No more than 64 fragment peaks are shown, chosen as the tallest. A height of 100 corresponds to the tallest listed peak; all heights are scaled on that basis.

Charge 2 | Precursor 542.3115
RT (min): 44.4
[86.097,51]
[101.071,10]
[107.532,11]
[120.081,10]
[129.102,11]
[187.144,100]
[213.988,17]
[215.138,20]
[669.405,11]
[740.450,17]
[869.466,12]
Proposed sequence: TLEAGPQLVR (prob. 90%)
Theoretical neutral mass: 1082.6084 Da | Mass error: +0.0 ppm | Matched intensity: 77% | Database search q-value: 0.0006 | Observed mass: 1082.608 Da | Order not shown by the fragments: T1-L2, G5-R10
Annotated peaks: 86.10 -> imm(L/I) | 101.07 -> imm(Q) | 187.14 -> a2 | 215.14 -> b2 | 669.41 -> y6 | 740.45 -> y7

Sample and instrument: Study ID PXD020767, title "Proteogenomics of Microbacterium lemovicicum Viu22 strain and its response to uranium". This one is from Microbacterium sp. LEw-1055. Recorded for this sample: strain: Viu22. Digestion protease: trypsin. Tandem mass spectra were obtained on Q Exactive HF.